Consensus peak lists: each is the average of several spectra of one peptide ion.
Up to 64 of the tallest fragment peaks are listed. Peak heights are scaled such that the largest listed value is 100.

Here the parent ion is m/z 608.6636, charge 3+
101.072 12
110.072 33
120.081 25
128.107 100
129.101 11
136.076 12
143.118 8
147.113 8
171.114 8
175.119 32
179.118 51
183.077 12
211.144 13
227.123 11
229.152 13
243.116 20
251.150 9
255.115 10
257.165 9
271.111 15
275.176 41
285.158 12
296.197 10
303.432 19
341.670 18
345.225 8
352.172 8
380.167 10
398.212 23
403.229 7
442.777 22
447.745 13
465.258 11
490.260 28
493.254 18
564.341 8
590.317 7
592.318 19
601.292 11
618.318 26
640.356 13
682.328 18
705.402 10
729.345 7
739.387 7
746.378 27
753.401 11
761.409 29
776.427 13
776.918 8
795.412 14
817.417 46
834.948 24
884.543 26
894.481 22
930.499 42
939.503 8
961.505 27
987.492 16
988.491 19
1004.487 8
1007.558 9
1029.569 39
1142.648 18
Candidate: (+42.01)-LFGGQHLVIAQQSLDR - secure, 99%
Formula: C81H130N24O24
Calculated monoisotopic mass: 1822.9690 Da
Intensity explained: 59%
Cleavages seen: 12 of 15
From protein: Probable ketoamine kinase YniA (yniA, P77739)
Position in protein: 267-282
Species: Escherichia coli
Matched peaks: 101.07 [immonium Q], 110.07 [immonium H], 120.08 [immonium F], 128.11 [a1], 175.12 [y1], 251.15 [internal HL], 275.18 [a2], 285.16 [b2-H2O], 341.67 [b6^2], 380.17 [internal GGQH], 398.21 [b7^2], 403.23 [y3], 447.75 [b8^2], 490.26 [y4], 601.29 [y5-NH3], 618.32 [y5], 640.36 [y11^2], 682.33 [b6], 729.35 [y6-NH3], 746.38 [y6], 761.41 [y14^2], 795.41 [b7], 817.42 [y7], 834.95 [y15^2], 894.48 [b8], 930.50 [y8], 1007.56 [b9], 1029.57 [y9], 1142.65 [y10]

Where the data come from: Sample organism: Escherichia coli. Ions fragmented via HCD.